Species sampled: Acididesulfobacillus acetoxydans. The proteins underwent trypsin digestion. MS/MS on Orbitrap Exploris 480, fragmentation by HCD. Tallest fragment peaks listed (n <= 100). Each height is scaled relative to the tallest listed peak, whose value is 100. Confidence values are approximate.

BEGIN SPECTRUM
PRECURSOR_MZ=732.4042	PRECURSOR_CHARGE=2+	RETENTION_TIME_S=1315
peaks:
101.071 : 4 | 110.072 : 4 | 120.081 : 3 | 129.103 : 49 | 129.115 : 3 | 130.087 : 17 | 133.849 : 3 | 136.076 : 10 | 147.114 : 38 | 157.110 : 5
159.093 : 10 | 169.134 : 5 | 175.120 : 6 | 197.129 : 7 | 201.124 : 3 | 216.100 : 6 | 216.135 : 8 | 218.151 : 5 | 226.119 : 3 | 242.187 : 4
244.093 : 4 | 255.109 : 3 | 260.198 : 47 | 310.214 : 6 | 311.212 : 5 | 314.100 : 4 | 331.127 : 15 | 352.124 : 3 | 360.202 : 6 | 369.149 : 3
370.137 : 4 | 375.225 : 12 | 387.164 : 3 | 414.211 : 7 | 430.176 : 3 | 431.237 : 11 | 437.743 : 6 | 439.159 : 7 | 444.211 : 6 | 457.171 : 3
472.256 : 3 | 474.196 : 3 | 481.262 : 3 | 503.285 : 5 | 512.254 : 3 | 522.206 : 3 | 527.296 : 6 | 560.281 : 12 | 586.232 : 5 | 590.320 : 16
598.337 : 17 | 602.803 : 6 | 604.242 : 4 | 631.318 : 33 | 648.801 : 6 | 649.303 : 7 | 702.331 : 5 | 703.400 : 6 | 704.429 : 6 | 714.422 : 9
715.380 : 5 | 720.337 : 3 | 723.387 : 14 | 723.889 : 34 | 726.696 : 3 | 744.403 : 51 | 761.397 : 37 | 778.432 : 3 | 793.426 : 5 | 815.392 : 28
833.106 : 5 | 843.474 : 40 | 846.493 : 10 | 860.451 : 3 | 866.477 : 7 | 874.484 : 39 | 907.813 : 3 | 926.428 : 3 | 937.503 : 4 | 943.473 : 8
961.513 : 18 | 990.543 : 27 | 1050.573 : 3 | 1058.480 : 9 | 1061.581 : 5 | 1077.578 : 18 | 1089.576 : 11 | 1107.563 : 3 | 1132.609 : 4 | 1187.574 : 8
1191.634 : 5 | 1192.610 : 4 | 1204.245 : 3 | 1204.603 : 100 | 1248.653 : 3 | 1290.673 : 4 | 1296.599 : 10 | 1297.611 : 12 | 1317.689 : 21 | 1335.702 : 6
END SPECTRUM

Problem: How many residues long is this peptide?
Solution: 12 residues long.

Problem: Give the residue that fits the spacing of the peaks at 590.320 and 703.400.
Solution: The gap amounts to 113.080; the matching residue is leucine or isoleucine (L/I) at residue mass 113.084.

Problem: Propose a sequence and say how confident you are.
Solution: RQELAYLSQDLK - 99%

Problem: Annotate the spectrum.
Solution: 101.071 = imm(Q), 129.103 = y1-H2O, 129.115 = a1, 130.087 = y1-NH3, 136.076 = imm(Y), 147.114 = y1, 201.124 = internal LS, 242.187 = y2-H2O, 244.093 = internal QD, 260.198 = y2, 331.127 = internal SQD, 375.225 = y3, 414.211 = b3, 437.743 = b7++, 444.211 = internal LSQD, 472.256 = b8-H2O++, 481.262 = b8++, 503.285 = y4, 527.296 = b4, 590.320 = y5, 598.337 = b5, 602.803 = b10++, 703.400 = y6, 723.387 = p-H2O++, 723.889 = p-NH3++, 761.397 = b6, 846.493 = a7, 874.484 = b7, 937.503 = y8, 961.513 = b8, 1061.581 = a9, 1089.576 = b9, 1187.574 = b10-NH3, 1204.603 = b10, 1290.673 = y11-NH3, 1317.689 = b11
Probable co-eluting peptide: AGSGNSFVLAEAGAGR/2 at m/z 732.37, with 175.120 = y1, 216.100 = b3, 360.202 = y4, 387.164 = b5, 431.237 = y5, 474.196 = b6, 560.281 = y6, 631.318 = y7, 720.337 = b8, 744.403 = y8, 843.474 = y9, 990.543 = y10, 1077.578 = y11